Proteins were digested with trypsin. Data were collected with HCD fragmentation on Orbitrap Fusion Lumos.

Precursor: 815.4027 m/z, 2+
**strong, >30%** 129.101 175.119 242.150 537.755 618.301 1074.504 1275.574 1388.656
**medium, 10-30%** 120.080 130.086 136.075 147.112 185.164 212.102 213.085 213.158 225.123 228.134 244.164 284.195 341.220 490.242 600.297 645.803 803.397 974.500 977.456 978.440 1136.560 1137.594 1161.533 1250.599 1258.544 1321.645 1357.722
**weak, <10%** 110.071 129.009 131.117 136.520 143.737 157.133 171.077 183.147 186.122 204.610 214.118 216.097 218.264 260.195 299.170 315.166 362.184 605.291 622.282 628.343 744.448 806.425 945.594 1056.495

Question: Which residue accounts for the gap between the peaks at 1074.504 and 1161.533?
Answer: The separation is 87.029, consistent with serine (S) at residue mass 87.032.

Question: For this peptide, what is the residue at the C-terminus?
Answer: Arginine, written R.

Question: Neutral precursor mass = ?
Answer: 1628.791 Da, from (m/z − 1.00728) × 2.

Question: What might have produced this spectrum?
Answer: LQINSPPFDQPMSR
Conf.: near certain, 99%

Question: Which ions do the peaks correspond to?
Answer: 120.080 = F immonium, 175.119 = y1, 225.123 = b2-NH3, 228.134 = IN internal, 242.150 = b2, 315.166 = INS internal, 490.242 = y4, 537.755 = y9++, 600.297 = y5-H2O, 618.301 = y5, 977.456 = y8, 1056.495 = y9-H2O, 1074.504 = y9, 1161.533 = y10, 1258.544 = y11-NH3, 1275.574 = y11, 1388.656 = y12